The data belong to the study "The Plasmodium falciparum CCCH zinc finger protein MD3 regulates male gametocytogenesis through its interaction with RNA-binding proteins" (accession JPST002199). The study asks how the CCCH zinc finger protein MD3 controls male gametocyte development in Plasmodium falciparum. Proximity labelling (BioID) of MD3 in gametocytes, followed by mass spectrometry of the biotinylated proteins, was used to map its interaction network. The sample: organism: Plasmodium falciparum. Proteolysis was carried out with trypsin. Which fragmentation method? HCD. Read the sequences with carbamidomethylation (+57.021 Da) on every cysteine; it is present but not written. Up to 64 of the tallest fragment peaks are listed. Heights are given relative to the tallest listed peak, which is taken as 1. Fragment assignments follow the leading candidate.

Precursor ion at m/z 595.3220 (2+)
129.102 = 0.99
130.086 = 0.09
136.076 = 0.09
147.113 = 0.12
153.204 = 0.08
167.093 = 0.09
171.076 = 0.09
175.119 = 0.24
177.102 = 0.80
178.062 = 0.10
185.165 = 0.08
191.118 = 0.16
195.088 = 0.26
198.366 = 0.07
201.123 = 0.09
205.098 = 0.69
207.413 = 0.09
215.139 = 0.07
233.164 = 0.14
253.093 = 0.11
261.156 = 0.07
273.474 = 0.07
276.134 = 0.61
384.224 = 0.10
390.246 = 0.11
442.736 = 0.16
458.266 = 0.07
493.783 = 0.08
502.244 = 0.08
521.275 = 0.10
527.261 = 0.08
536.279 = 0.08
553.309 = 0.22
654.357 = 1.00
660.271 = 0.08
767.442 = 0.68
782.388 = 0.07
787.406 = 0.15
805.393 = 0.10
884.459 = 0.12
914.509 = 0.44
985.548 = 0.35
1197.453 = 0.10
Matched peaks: 175.119 is y1 +R, 390.246 is y3 +SK, 553.309 is y4 +Y, 654.357 is y5 +T, 767.442 is y6 +I, 384.224 is y6^2+, 914.509 is y7 +F, 985.548 is y8 +A, 205.098 is b2 +GF, 276.134 is b3 +A, 782.388 is b7-H2O, 177.102 is a2, 215.139 is IT internal, 136.076 is Imm-Y
Peptide call: GFAFITYSKR - 99%
PTMs: none; Error: +0.3 ppm; Bond coverage: 7 of 9; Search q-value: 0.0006; Neutral mass: 1188.629 Da